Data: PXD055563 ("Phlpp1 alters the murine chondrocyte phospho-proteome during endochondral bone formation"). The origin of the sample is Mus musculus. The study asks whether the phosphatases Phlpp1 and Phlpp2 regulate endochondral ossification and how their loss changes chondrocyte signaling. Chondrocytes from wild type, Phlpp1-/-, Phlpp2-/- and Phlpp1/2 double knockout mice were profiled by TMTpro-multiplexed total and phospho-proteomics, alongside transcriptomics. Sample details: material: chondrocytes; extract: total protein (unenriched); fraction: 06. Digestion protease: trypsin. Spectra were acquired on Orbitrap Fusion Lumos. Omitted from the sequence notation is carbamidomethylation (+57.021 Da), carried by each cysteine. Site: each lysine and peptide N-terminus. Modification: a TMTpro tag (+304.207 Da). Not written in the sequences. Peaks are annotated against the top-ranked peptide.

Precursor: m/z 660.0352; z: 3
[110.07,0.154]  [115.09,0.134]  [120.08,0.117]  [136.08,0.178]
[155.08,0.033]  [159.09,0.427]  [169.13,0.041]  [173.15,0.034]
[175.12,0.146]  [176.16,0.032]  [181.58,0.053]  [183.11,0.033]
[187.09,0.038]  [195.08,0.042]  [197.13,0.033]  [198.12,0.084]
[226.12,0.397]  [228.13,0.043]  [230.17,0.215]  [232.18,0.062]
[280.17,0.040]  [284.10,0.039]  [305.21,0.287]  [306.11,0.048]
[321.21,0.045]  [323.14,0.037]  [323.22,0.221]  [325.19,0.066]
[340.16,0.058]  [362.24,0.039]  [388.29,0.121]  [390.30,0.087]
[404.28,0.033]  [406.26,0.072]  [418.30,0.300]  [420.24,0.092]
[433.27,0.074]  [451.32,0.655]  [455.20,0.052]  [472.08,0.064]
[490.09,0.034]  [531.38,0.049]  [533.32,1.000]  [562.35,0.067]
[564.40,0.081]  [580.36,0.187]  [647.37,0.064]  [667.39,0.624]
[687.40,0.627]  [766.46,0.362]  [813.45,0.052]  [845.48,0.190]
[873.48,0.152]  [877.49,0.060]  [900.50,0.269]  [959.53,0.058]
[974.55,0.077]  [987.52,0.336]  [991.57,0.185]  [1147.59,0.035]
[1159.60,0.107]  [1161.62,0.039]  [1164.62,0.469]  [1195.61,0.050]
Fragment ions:
ion	m/z
y1	451.32
y2	580.36
y3	667.39
y4	766.46
y6	991.57
b1	418.30
b2	533.32
b4	687.40
b5	873.48
b6	987.52
y2-H2O	562.35
y5-NH3	877.49
y6-NH3	974.55
b8-NH3	1195.61
a1	390.30
a5	845.48
a6	959.53
int. PG	155.08
int. PQ-CO	198.12
int. PQ	226.12
int. QV	228.13
int. PQV	325.19
int. NPQ	340.16
int. PGWN	455.20
imm W	159.09
intact tag	305.21
Peptide matches:
- LDPGWNPQVSEK (0.99)
PTMs: only the fixed ones | Molecular formula: C77[13C]14H142N18[15N]4O26 | Mass error: +1.1 ppm | Matched intensity: 65% | Backbone bonds with an ion: 9 of 11 | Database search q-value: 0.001 | Protein match: Acyl-CoA-binding domain-containing protein 6 (Acbd6, Q9D061) | Protein positions: 121-132 | Organism: Mus musculus | Measured neutral mass: 1977.084 Da | Order not shown by the fragments: P3-G4, P7-Q8